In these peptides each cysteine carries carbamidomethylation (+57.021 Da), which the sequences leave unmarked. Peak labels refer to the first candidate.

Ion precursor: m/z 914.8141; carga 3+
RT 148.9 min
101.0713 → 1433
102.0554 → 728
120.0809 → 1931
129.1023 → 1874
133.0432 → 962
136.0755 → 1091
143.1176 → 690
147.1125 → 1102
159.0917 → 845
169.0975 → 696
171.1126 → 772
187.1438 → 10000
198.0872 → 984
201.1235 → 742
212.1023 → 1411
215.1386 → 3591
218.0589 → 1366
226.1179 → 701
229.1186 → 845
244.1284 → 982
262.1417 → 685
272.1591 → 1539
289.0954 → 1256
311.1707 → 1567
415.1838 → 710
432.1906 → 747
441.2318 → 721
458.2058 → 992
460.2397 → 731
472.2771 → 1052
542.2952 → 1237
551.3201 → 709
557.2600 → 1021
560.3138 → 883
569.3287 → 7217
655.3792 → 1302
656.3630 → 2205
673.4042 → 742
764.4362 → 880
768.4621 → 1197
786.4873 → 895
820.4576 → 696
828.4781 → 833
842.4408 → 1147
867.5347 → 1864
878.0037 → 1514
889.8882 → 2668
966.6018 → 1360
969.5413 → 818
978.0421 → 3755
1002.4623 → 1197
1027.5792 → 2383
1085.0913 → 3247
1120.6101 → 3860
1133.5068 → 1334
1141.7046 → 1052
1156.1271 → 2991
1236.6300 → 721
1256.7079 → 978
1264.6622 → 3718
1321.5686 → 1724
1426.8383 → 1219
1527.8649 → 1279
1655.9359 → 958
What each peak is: 187.1438 is a2; 1120.6101 is y20²⁺; 978.0421 is y17²⁺; 1264.6622 is y23²⁺; 215.1386 is b2; 1085.0913 is y19²⁺; 1156.1271 is y21²⁺; 1027.5792 is y18²⁺; 656.3630 is y5-NH3; 129.1023 is y1-H2O; 272.1591 is b3; 878.0037 is y15²⁺; 101.0713 is immonium Q; 218.0589 is int. GC; 655.3792 is y5-H2O; 1527.8649 is y13; 289.0954 is int. GCA; 542.2952 is y4-H2O; 1426.8383 is y12; 768.4621 is y6-H2O; 147.1125 is y1; 1141.7046 is y9; 1256.7079 is y10; 133.0432 is immonium C(cam); 1655.9359 is y14; 786.4873 is y6; 560.3138 is y4; 764.4362 is y13²⁺; 229.1186 is int. VE; 828.4781 is y14²⁺; 969.5413 is y17-NH3²⁺; 171.1126 is int. LG; 432.1906 is b4; 201.1235 is int. VE-CO; 673.4042 is y5; 102.0554 is immonium E; 415.1838 is int. ADVE; 143.1176 is int. LG-CO
Interpretation: TLGCAADVEAVQTGLDLLEILRQEK
Conf.: 99%
Could also be: none
Molecular formula: C117H200N32O41S; Calculated monoisotopic mass: 2741.4269 Da; Error: -2.4 ppm; Intensity explained: 65%; Bond coverage: 17 of 24; From protein: 2',3'-cyclic-nucleotide 3'-phosphodiesterase (CNP, P09543); Residues: 332-356; Precursor neutral mass: 2741.420 Da; Specificity: one end was not made by the enzyme

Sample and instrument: The sample was sourced from Homo sapiens. Sample conditions: material: brain; extract: sarkosyl-insoluble fraction; method: label-free LC-MS/MS, Q Exactive Plus. Protease: trypsin. Precursor fragmentation: HCD.